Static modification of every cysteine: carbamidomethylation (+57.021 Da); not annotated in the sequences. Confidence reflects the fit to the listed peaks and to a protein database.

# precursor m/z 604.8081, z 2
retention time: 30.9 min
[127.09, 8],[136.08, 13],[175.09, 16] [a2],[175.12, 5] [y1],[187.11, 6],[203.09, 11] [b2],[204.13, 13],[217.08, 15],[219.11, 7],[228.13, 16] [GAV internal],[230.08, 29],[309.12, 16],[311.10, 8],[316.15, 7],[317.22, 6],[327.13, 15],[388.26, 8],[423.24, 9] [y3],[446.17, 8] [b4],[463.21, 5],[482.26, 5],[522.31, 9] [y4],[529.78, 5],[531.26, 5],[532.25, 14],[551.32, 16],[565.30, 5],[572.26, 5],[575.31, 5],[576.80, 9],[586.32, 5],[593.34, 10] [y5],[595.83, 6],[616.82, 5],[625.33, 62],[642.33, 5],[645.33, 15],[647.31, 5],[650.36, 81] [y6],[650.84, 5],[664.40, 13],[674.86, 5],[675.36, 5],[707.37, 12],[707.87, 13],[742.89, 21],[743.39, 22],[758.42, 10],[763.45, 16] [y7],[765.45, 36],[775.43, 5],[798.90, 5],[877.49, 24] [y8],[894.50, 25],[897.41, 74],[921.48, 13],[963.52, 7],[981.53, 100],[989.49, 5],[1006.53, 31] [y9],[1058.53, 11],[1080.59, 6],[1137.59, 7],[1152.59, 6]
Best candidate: AMENLGAVTFR [near certain]
Molecular formula: C52H85N15O16S; Monoisotopic mass: 1207.6019 Da; Precursor mass error: -0.2 ppm; Intensity explained: 24%; Backbone bonds with an ion: 8 of 10; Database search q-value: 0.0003; From protein: Aminopeptidase (pepN, A0A0D8FXE1); Position in protein: 266-276; Specificity: one end was not made by the enzyme; Residues the ladder does not order: A1-M2, T9-F10

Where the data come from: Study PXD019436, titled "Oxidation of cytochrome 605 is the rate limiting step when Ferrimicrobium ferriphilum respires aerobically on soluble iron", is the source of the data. The sample derives from Ferrimicrobium acidiphilum DSM 19497. Protein cleavage by trypsin. The measurements used Orbitrap Fusion as the mass spectrometer and HCD for fragmentation.